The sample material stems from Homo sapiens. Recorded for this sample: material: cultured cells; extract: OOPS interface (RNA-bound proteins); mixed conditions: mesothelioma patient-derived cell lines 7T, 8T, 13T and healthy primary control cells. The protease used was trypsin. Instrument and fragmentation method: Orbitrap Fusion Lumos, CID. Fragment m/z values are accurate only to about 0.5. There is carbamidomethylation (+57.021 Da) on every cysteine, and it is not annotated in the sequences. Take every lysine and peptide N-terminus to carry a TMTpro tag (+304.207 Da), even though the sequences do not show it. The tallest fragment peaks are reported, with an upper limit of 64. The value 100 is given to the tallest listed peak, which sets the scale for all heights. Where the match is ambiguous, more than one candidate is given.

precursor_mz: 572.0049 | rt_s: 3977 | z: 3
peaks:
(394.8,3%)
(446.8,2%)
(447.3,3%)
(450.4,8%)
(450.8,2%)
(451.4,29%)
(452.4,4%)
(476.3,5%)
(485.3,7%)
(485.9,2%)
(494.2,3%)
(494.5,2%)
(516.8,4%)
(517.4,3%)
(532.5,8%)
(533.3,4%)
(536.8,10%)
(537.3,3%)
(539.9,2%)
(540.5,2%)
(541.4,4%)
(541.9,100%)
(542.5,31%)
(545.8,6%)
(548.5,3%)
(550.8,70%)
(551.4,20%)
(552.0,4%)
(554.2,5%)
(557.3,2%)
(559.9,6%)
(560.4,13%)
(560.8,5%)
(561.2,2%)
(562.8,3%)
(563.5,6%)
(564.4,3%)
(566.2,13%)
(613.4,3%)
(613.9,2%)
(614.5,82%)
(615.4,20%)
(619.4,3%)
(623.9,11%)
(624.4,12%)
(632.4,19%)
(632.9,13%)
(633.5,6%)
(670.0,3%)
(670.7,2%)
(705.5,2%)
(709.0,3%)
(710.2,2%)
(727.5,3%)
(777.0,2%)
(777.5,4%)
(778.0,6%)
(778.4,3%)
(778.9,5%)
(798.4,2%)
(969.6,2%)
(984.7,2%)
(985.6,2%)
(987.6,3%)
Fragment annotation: y2 614.5, y3 727.5, b2 532.5, b3 619.4, b7 987.6, b8++ 550.8, b9++ 632.4, b8-H2O++ 541.9, y1 or y5++ 451.4, precursor-H2O+++ 566.2, y2 isotope 615.4
Peptide: LNSPPSSIYK
Reliability: confident, 99%
Mods: only the fixed ones; Elemental formula: C66[13C]14H130N14[15N]4O22; Precursor mass error: -1.7 ppm; Bonds covered: 5 of 9; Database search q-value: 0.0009